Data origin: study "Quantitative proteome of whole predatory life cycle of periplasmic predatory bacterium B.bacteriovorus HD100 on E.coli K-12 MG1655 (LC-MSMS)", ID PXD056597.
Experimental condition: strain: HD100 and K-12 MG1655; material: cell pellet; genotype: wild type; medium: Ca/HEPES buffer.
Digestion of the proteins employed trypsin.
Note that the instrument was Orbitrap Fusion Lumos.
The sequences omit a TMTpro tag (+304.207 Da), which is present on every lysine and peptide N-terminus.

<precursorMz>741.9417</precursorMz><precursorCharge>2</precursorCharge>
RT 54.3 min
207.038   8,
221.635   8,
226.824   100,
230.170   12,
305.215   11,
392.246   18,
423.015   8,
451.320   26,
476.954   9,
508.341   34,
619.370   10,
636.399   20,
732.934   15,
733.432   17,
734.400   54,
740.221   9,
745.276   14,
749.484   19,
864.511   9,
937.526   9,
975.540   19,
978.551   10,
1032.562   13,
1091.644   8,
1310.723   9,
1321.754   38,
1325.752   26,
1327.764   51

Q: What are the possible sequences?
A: SLNDLQGK
How sure: near certain, 99%

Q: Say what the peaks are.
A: 305.215 tag ion; 392.246 b1; 451.320 y1; 508.341 y2; 619.370 b3; 636.399 y3; 732.934 precursor-H2O²⁺; 733.432 precursor-NH3²⁺; 734.400 b4; 749.484 y4; 864.511 y5; 975.540 b6; 978.551 y6; 1032.562 b7; 1091.644 y7

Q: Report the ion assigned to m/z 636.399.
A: The peak at m/z 636.399 is the ion y3, which here means the last 3 residues (QGK), charge 1+.

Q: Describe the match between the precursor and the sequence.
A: The theoretical m/z is 741.9422, which gives an error of -0.7 ppm.

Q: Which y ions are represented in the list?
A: y1, y2, y3, y4, y5, y6 and y7.